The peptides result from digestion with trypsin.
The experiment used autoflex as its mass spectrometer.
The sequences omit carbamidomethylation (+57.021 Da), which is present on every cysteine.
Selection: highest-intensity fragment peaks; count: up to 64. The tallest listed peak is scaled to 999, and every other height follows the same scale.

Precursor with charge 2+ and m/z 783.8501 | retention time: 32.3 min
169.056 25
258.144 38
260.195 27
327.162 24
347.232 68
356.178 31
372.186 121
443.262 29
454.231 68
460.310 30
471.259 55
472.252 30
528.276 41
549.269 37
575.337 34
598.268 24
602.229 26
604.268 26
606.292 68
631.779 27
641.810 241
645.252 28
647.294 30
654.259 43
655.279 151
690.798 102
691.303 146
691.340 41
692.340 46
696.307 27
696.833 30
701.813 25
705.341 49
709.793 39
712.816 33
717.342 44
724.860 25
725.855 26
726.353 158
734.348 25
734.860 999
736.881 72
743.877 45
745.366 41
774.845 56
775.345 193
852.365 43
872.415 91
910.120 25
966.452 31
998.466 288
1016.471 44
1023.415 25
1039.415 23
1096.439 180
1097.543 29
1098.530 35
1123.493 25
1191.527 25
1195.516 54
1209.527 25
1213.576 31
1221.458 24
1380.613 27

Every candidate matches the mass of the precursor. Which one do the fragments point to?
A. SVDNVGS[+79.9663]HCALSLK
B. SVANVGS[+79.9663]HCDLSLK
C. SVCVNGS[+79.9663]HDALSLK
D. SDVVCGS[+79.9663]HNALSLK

B, namely SVANVGS[+79.9663]HCDLSLK.

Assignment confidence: near certain
Explained peaks: {"258.144": "b(3)", "260.195": "y(2)", "347.232": "y(3)", "372.186": "b(4)", "443.262": "a(5)", "454.231": "b(5)-NH3", "460.310": "y(4)", "471.259": "b(5)", "528.276": "b(6)", "549.269": "y(10)-H3PO4^2", "575.337": "y(5)", "598.268": "y(10)^2", "602.229": "b(11)-NH3^2", "606.292": "y(11)-H3PO4^2", "641.810": "y(12)-H3PO4^2", "645.252": "b(12)-H2O^2", "654.259": "b(12)^2", "655.279": "y(11)^2", "690.798": "y(12)^2", "691.303": "y(12)^2 M+1", "691.340": "y(13)-H3PO4^2", "734.348": "b(8)-H3PO4", "734.860": "parent-H3PO4^2", "774.845": "parent-H2O^2", "775.345": "parent-NH3^2", "872.415": "y(7)", "998.466": "y(9)-H3PO4", "1039.415": "y(8)", "1096.439": "y(9)", "1097.543": "y(10)-H3PO4", "1195.516": "y(10)", "1209.527": "b(12)-H3PO4", "1380.613": "y(12)"}